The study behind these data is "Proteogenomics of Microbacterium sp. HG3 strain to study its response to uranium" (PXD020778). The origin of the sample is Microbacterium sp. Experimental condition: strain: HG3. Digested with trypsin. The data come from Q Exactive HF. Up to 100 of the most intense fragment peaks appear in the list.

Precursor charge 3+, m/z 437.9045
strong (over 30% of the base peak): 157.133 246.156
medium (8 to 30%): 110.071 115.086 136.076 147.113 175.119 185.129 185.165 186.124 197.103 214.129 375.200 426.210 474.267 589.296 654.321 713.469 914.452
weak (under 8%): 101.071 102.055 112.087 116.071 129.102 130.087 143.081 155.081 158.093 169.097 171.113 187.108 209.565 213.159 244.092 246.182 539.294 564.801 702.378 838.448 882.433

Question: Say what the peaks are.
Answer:
157.133	a2
246.156	y2
175.119	y1
474.267	y4
375.200	y3
214.129	internal GR
185.129	b2
914.452	y8
426.210	internal GRPD
589.296	y5
702.378	y6
838.448	b8
158.093	y1-17
112.087	imm(R-17)
102.055	imm(E)
171.113	internal LG

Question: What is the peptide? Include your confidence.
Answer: ALGRPDLDVEAR, very strong

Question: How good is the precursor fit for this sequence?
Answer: From the calculated m/z, 437.9054, an error of -2.0 ppm follows.

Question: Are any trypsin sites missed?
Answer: The peptide contains none.

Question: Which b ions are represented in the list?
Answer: b2 and b8.